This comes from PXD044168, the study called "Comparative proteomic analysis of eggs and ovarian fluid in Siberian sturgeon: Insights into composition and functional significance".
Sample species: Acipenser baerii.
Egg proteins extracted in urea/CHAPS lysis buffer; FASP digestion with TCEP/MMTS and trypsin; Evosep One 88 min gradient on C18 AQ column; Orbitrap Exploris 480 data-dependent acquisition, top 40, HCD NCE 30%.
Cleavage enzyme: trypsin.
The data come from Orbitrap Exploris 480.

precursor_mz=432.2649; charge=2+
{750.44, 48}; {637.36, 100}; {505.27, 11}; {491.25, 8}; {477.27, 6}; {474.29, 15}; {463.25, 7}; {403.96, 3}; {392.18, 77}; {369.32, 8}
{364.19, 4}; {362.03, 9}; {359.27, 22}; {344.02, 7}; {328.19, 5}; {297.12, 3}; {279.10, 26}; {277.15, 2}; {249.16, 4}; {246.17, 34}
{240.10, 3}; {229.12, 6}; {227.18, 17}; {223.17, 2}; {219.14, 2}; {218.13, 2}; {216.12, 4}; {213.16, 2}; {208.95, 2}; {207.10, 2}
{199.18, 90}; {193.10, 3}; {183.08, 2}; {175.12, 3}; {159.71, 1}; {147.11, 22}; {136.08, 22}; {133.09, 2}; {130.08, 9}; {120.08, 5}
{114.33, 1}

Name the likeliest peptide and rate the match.
LLYDLVK
Posterior probability: 98%

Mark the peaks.
130.08 = y1-NH3; 136.08 = imm Y; 147.11 = y1; 199.18 = a2; 213.16 = int LV; 227.18 = b2; 229.12 = int DL; 249.16 = int LY-CO; 277.15 = int LY; 279.10 = int YD; 328.19 = int DLV; 359.27 = y3; 392.18 = int LYD; 474.29 = y4; 477.27 = a4; 491.25 = int YDLV; 505.27 = b4; 637.36 = y5; 750.44 = y6

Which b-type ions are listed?
b2 and b4.

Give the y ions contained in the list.
y1, y3, y4, y5 and y6.